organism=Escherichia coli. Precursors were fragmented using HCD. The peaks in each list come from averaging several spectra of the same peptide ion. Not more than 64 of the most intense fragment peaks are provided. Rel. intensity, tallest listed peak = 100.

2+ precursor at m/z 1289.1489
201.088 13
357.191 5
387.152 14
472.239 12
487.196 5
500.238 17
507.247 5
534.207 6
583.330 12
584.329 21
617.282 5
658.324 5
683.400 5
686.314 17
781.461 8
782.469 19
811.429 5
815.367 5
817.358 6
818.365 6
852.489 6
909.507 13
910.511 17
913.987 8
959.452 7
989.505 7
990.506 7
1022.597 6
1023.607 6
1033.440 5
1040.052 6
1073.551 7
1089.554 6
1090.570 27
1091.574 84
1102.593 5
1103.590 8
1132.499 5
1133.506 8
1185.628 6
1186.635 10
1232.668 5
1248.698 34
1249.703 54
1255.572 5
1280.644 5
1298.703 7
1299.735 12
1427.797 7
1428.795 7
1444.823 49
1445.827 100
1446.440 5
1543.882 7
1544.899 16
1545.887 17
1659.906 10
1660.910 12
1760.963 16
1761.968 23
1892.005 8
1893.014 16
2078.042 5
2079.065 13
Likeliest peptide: AEEGIWMTDVPVPELGHN[+0.9840]DLLIK
Confidence: firm, 99%
Calculated monoisotopic mass: 2576.2832 Da; Share of listed intensity explained: 50%
Matched peaks: 1445.827 (y13), 1249.703 (y11), 1761.968 (y16 isotope), 686.314 (b6), 1545.887 (y14 isotope), 910.511 (y8), 500.238 (b5), 1544.899 (y14), 1760.963 (y16), 1893.014 (y17 isotope), 387.152 (b4), 201.088 (b2), 472.239 (a5), 1660.910 (y15 isotope), 1659.906 (y15), 1892.005 (y17), 1428.795 (y13-NH3), 1427.797 (y13-H2O), 1023.607 (y9), 818.365 (b7 isotope), 817.358 (b7), 534.207 (int WMTD), 1033.440 (b9), 1280.644 (prec-NH3^2), 1132.499 (b10), 2078.042 (y18), 357.191 (int GIW), 658.324 (a6), 1232.668 (y11-NH3)